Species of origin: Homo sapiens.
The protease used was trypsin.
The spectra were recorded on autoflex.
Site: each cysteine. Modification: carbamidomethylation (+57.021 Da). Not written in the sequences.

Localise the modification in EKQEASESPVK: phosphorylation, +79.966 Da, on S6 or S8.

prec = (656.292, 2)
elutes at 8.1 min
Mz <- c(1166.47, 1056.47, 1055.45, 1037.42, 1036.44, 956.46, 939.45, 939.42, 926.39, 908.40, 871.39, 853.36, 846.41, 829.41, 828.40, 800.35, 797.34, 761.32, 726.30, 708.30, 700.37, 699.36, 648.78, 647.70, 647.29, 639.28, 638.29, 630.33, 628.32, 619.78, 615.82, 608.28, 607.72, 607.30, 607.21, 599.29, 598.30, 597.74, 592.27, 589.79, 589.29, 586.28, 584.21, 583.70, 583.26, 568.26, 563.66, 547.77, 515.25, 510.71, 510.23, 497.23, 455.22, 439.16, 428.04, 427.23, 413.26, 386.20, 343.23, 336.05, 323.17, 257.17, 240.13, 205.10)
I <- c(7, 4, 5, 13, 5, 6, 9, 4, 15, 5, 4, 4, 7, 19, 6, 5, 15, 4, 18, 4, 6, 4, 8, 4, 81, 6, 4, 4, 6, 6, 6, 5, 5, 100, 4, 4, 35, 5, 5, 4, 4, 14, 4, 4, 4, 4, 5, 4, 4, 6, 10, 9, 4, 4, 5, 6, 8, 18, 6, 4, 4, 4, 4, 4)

The modification sits at S8, so the peptide is EKQEASES(ph)PVK. Localization to S8 is in line with y4 at 510.23 and y5 at 639.28; localization to S6 is not.

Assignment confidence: very high, 98%
Peak assignments: {"b2-H2O": 240.13, "y3": 343.23, "b3": 386.20, "b4-H2O": 497.23, "y4": 510.23, "b4": 515.25, "b5-H2O": 568.26, "y10-NH3++": 583.26, "b5": 586.28, "precursor-H3PO4++": 607.30, "y6-H3PO4": 628.32, "y5": 639.28, "precursor-H2O++": 647.29, "y7-H3PO4": 699.36, "y6-H2O": 708.30, "y6": 726.30, "y7": 797.34, "y8-H3PO4": 828.40, "b8-H3PO4": 871.39, "y8": 926.39, "y9-H3PO4": 956.46, "y9-H2O": 1036.44, "y9-NH3": 1037.42}